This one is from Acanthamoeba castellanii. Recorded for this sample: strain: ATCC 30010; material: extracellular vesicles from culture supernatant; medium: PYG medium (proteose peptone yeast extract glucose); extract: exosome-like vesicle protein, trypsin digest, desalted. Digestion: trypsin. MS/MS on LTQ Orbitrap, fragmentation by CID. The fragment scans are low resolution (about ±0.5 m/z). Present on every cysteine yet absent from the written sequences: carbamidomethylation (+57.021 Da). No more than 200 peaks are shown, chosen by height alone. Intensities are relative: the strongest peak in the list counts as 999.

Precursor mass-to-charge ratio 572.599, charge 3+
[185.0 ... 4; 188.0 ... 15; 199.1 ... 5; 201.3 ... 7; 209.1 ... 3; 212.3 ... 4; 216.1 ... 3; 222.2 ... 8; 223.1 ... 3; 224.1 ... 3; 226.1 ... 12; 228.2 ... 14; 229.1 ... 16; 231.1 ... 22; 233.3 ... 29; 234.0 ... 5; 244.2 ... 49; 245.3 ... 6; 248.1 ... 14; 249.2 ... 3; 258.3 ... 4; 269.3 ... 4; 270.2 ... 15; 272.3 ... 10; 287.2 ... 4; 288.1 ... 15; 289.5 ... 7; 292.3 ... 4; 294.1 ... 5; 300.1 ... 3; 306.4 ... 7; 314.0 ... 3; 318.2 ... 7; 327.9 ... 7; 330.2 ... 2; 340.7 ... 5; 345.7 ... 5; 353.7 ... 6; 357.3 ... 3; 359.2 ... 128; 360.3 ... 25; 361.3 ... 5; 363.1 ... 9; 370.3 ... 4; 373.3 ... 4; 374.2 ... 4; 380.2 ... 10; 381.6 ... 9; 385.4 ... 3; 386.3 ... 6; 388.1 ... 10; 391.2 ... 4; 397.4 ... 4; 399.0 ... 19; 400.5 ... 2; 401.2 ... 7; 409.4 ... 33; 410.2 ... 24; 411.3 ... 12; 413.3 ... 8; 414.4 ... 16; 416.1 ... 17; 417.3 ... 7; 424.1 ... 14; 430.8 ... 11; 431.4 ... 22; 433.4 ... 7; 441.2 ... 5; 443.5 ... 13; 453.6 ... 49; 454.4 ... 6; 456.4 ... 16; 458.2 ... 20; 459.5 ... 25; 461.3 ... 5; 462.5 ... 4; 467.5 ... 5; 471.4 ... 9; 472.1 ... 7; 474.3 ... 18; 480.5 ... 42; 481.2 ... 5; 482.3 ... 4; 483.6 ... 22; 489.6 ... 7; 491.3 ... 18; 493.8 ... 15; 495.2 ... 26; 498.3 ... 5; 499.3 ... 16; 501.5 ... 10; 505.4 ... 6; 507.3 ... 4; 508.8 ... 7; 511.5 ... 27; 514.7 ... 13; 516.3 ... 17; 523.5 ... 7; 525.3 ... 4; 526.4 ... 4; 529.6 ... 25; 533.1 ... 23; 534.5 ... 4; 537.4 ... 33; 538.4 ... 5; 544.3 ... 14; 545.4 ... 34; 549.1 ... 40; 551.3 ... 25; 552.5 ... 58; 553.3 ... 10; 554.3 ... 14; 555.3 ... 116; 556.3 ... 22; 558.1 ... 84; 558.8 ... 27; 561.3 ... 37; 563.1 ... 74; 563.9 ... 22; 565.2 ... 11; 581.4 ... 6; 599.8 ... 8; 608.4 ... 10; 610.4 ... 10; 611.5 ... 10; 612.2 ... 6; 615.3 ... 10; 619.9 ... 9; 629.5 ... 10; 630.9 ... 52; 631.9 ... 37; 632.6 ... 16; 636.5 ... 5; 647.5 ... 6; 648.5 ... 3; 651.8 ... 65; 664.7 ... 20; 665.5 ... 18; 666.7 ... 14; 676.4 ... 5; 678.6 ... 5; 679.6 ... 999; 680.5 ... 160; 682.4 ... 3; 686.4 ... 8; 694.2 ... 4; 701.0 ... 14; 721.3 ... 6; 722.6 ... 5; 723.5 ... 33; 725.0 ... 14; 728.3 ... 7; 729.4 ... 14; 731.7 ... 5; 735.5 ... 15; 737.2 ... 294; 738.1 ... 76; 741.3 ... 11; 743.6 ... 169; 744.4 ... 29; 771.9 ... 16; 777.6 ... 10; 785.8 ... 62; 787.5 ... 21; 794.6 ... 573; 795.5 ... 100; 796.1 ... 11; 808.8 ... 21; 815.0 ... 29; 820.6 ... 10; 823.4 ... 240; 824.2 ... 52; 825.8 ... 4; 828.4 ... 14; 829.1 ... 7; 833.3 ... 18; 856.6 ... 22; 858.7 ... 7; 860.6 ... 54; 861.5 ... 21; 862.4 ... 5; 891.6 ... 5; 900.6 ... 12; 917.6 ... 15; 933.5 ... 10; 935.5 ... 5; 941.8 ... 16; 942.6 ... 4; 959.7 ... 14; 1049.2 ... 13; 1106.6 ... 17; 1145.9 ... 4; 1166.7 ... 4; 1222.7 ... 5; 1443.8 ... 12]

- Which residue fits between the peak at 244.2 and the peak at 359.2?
  It works out to 115.0, which fits aspartate (D) (residue mass 115.0).

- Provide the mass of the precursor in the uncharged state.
  A neutral mass of 1714.775 Da follows from (m/z − 1.00728) × 3.

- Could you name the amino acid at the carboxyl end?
  It is lysine (K).

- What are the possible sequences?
  AGDDPDWVHIWNYK [0.99]

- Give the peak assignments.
  723.5 (y(5)), 860.6 (y(6)), 480.5 (y(7)++), 630.9 (y(9)++), 679.6 (y(10)++), 737.2 (y(11)++), 794.6 (y(12)++), 823.4 (y(13)++), 244.2 (b(3)), 359.2 (b(4)), 360.3 (b(4) isotope), 861.5 (y(6) isotope)

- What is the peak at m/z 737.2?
  m/z 737.2 = y(11)++; the last 11 residues (DPDWVHIWNYK), charge 2+.